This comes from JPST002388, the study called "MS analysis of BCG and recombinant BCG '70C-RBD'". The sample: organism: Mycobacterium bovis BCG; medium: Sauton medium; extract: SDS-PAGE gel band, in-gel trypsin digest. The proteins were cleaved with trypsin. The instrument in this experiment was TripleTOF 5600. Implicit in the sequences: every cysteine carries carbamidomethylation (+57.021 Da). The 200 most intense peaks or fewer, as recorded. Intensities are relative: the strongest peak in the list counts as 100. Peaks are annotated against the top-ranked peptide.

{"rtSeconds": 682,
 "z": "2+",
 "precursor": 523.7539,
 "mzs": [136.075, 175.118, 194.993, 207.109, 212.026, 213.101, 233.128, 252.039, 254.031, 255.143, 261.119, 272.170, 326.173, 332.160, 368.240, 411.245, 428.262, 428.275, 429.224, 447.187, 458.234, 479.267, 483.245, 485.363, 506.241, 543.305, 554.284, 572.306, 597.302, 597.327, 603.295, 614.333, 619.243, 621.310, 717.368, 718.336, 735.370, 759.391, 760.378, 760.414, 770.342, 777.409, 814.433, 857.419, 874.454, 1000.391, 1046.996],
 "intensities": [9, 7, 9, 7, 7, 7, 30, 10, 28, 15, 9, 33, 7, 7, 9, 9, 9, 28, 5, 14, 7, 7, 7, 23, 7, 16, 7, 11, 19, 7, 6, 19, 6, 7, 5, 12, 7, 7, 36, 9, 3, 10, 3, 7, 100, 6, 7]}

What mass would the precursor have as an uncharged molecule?
The calculation (m/z − 1.00728) × 2 returns 1045.493 Da.

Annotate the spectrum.
175.118 y1 +R
272.170 y2 +P
428.275 y3 +R
543.305 y4 +D
614.333 y5 +A
777.409 y6 +Y
874.454 y7 +P
619.243 b6
255.143 y2-NH3
411.245 y3-NH3
597.302 y5-NH3
759.391 y6-H2O
760.378 y6-NH3
857.419 y7-NH3
429.224 y7-NH3^2+
233.128 int. PY-CO
261.119 int. PY
332.160 int. PYA
447.187 int. DPYA
506.241 int. YADR
603.295 int. PYADR
136.075 imm. Y

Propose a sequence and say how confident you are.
{"GDPYADRPR": 0.99}

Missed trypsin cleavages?
No, none.

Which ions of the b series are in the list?
b6.

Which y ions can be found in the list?
y1, y2, y3, y4, y5, y6 and y7.